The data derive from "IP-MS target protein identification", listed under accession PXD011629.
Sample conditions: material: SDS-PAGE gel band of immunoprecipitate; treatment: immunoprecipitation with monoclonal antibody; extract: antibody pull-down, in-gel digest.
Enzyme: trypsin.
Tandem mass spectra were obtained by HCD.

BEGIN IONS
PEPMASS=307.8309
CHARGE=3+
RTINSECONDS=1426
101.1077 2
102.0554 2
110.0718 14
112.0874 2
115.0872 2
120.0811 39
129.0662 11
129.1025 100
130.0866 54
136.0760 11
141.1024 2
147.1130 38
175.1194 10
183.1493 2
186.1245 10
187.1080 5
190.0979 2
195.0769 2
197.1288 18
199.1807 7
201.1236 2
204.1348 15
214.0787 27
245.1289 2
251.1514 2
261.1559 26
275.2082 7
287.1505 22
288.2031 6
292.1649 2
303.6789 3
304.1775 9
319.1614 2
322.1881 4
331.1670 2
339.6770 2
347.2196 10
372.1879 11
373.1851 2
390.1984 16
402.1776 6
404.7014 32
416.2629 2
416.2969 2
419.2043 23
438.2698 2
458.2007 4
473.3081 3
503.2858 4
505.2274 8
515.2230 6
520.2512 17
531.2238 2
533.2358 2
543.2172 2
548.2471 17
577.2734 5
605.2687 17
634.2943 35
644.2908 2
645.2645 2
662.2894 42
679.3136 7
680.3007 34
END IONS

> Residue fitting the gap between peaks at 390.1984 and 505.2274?
They sit 115.0290 apart, and that matches aspartate (D) (residue mass 115.0269).

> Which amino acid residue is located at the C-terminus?
That is lysine (K).

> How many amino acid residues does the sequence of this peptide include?
8 residues in total.

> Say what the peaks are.
101.1077 imm. K, 102.0554 imm. E, 112.0874 imm. R-NH3, 120.0811 imm. F, 129.1025 y1-H2O, 130.0866 y1-NH3, 147.1130 y1, 186.1245 y2-H2O, 187.1080 y2-NH3, 204.1348 y2, 261.1559 b2, 331.1670 b5++, 372.1879 y4-H2O, 390.1984 y4, 404.7014 y7++, 419.2043 internal FRD, 458.2007 internal RDEG, 505.2274 y5, 548.2471 internal FRDE

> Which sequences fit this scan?
IFRDEGGK, 0.99

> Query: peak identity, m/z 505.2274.
m/z 505.2274 corresponds to y5, i.e. the last 5 residues (DEGGK), charge 1+.

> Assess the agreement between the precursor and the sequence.
A theoretical m/z of 307.8311 puts the error at -0.8 ppm.